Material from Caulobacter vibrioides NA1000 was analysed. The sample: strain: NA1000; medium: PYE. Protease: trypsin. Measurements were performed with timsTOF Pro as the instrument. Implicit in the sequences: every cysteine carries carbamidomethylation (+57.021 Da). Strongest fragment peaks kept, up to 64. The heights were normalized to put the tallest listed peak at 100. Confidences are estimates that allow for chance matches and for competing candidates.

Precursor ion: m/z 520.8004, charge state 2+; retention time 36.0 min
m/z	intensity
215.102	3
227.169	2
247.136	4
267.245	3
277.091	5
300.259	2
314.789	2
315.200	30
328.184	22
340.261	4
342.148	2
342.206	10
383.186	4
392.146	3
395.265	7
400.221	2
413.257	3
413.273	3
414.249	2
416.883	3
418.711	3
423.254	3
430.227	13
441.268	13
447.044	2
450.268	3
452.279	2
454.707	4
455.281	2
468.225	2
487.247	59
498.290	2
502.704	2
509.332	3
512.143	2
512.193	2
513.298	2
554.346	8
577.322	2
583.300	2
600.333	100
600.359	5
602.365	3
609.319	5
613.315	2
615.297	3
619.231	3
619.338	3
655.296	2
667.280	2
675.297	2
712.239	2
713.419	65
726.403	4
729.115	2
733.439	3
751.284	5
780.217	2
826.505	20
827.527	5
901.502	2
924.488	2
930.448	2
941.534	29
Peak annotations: y3 (315.200) | y4 (430.227) | y5 (487.247) | y6 (600.333) | y7 (713.419) | y8 (826.505) | y9 (941.534) | b2 (215.102) | b3 (328.184) | b4 (441.268) | b5 (554.346) | b7 (726.403) | y6-NH3 (583.300) | y9-NH3 (924.488) | b4-H2O (423.254) | a4 (413.273) | internal-DLLL (455.281)
ID: VDLLLGDPAK, secure, 99%
Formula: C47H81N11O15
Monoisotopic mass: 1039.5914 Da
Precursor mass error: -4.9 ppm
Bonds covered: 7 of 9
From protein: GDP-mannose 4,6-dehydratase (gmd, O85352)
Protein positions: 285-294
Taxon: Caulobacter vibrioides
Order not fixed by the main ion series: P8-K10